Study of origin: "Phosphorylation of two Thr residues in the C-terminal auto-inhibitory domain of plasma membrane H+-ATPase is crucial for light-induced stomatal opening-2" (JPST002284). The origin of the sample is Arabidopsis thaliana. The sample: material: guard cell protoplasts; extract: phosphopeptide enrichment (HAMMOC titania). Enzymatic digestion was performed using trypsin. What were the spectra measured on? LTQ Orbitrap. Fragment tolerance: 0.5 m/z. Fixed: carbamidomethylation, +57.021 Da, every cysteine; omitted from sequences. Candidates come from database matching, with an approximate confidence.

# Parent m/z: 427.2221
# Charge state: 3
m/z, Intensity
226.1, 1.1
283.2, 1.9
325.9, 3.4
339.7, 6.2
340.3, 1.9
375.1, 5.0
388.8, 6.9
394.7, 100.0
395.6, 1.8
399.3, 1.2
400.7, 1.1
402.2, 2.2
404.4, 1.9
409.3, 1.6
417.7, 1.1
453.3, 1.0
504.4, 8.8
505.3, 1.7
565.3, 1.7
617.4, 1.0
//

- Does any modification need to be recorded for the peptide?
  Yes. Modification(s): phosphorylation on S4.

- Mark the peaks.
  b7-H3PO4^2 339.7
b7^2 388.8
prec-H3PO4^3 394.7
y4 504.4
y4 M+1 505.3
b6-H3PO4 565.3

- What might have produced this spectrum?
  RKPS[+79.9663]GGIESLR
Probability: 0.99

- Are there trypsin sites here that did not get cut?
  1 skipped, after R1.

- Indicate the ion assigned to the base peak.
  The peak at m/z 394.7 is assigned to prec-H3PO4^3, which represents the whole peptide after loss of phosphoric acid.

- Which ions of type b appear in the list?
  b7.